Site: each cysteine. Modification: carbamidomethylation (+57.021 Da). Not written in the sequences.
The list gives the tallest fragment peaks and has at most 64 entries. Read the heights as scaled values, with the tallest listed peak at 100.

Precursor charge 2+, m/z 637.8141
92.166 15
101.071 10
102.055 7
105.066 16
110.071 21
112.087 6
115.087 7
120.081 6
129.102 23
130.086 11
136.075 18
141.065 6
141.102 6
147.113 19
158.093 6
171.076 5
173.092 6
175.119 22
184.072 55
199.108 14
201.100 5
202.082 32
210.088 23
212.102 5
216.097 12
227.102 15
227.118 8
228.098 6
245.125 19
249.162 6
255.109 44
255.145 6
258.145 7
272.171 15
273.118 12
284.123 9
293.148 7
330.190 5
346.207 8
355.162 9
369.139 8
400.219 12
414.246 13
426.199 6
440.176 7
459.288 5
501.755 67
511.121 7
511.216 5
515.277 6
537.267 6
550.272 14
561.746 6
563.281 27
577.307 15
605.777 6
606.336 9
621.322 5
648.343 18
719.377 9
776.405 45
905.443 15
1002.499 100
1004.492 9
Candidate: GGSAPEGAAYAAPR (0.99)
Mods: none
Elemental formula: C54H83N17O19
Theoretical neutral mass: 1273.6051 Da
Matched intensity: 63%
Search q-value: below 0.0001
From protein: Catenin delta-2 (Ctnnd2, O35927)
Protein positions: 280-293
Taxon: Mus musculus
Neutral mass: 1273.614 Da
Peak assignments: {"175.12": "y1", "272.17": "y2", "414.25": "y4", "577.31": "y5", "648.34": "y6", "719.38": "y7", "776.41": "y8", "905.44": "y9", "1002.50": "y10", "501.76": "y10^2", "537.27": "y11^2", "202.08": "b3", "273.12": "b4", "158.09": "y1-NH3", "255.15": "y2-NH3", "184.07": "b3-H2O", "255.11": "b4-H2O", "245.13": "a4", "199.11": "PE-CO internal", "216.10": "GSA internal", "227.10": "PE internal", "284.12": "PEG internal", "355.16": "APEG internal", "426.20": "PEGAA internal", "102.06": "immonium E", "112.09": "immonium R-NH3", "136.08": "immonium Y"}

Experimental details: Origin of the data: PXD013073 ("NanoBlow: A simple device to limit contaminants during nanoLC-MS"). Sample source (organism): Mus musculus. The sample: material: brain tryptic digest; dose: 100 ng peptide injected. For digestion, trypsin was used. The instrument was Q Exactive, and the fragmentation method was HCD.